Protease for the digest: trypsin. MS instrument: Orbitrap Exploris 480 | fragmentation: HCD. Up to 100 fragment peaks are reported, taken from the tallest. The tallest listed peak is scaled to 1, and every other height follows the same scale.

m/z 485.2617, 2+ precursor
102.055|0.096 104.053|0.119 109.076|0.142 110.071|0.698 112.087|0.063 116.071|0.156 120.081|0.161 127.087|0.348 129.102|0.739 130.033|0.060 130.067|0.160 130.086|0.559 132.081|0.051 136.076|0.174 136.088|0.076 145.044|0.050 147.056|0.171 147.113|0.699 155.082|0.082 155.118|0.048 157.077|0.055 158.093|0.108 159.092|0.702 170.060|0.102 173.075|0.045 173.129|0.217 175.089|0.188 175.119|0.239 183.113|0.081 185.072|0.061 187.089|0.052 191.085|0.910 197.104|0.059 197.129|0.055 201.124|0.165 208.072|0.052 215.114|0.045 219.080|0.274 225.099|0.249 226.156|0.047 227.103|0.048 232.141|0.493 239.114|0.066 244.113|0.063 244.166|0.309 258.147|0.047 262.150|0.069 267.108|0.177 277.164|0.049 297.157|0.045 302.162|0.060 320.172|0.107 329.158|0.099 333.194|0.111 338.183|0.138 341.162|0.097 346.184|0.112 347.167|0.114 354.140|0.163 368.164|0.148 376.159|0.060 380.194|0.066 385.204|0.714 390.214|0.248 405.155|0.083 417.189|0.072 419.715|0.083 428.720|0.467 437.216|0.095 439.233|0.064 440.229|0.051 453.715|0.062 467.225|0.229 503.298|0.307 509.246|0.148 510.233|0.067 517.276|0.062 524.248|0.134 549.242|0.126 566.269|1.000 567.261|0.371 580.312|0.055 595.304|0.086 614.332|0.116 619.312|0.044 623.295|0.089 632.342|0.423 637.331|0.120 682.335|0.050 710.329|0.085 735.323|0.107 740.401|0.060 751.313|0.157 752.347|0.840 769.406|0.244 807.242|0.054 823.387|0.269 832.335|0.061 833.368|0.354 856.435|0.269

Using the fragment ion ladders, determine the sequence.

The uncharged mass of the precursor at m/z 485.2617 (2+) is 968.509 Da.

From a start of water plus a proton (19.018), the y ions read from the C-terminal end:
y1 147.113: +128.095 = K
y2 333.194: +186.081 = W
y3 390.214: +57.020 = G
y4 503.298: +113.084 = L/I
y5 632.342: +129.044 = E
y6 769.406: +137.064 = H
y7 856.435: +87.029 = S
How far from the last y ion to MH+? 113.08 = L/I

Beginning at a proton (1.007), read the b ions from the N-terminus:
b2 201.124: +200.117 = tentatively L/I + S, or T + V, order unknown
b3 338.183: +137.059 = H
b4 467.225: +129.042 = E
b5 580.312: +113.087 = L/I
b6 637.331: +57.019 = G
(MH+ - H2O) less the final b ion: 314.17 = tentatively K + W, order unknown

Peptide match LSHEIGWK; calc. mass 968.508 Da. The steps do not tell L from I, so the letters chosen there are not shown by the ladders.

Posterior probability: 99%
Identified fragments: 129.102 -> y1-H2O+; 385.204 -> y6++; 159.092 -> imm(W); 147.113 -> y1+; 110.071 -> imm(H); 130.086 -> y1-NH3+; 428.720 -> y7++; 632.342 -> y5+; 503.298 -> y4+; 856.435 -> y7+; 390.214 -> y3+; 769.406 -> y6+; 467.225 -> b4+; 173.129 -> a2+; 201.124 -> b2+; 354.140 -> internal SHE; 338.183 -> b3+; 637.331 -> b6+; 614.332 -> y5-H2O+; 333.194 -> y2+; 320.172 -> b3-H2O+; 102.055 -> imm(E); 437.216 -> internal HEIG; 419.715 -> y7-H2O++; 183.113 -> b2-H2O+; 380.194 -> internal HEI; 439.233 -> a4+; 580.312 -> b5+